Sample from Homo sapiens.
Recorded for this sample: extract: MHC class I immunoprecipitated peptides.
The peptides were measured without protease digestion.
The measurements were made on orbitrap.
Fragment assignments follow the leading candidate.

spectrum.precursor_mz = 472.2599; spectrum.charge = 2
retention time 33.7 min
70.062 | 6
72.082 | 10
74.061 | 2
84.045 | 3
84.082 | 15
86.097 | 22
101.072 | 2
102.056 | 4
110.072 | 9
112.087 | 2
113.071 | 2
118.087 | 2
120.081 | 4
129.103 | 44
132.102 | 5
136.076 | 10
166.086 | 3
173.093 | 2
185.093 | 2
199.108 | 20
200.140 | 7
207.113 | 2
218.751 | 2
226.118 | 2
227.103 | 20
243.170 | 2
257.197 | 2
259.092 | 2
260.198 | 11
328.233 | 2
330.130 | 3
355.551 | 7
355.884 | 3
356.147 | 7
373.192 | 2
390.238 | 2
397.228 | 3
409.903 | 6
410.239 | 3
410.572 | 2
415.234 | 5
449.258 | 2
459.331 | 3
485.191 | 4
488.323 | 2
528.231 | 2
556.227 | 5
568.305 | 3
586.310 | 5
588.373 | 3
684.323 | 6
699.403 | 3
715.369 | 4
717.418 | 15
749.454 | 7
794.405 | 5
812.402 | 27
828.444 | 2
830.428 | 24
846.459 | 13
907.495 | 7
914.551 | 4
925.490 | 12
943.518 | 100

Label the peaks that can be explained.
132.102 = y1 +L, 260.198 = y2 +K, 459.331 = y4 +AK, 588.373 = y5 +E, 717.418 = y6 +E, 846.459 = y7 +E, 227.103 = b2 +PE, 356.147 = b3 +E, 485.191 = b4 +E, 556.227 = b5 +A, 684.323 = b6 +K, 243.170 = y2-NH3, 699.403 = y6-H2O, 828.444 = y7-H2O, 794.405 = b7-H2O, 199.108 = a2, 528.231 = a5, 943.518 = precursor, 328.233 = AKK internal, 330.130 = EEA internal, 84.045 = E-H2O immonium, 84.082 = K-NH3 immonium, 86.097 = L/I immonium, 102.056 = E immonium

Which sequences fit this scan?
1) PEEEAKKL - 0.99

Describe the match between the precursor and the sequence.
Calc. m/z 472.2584, error +3.2 ppm.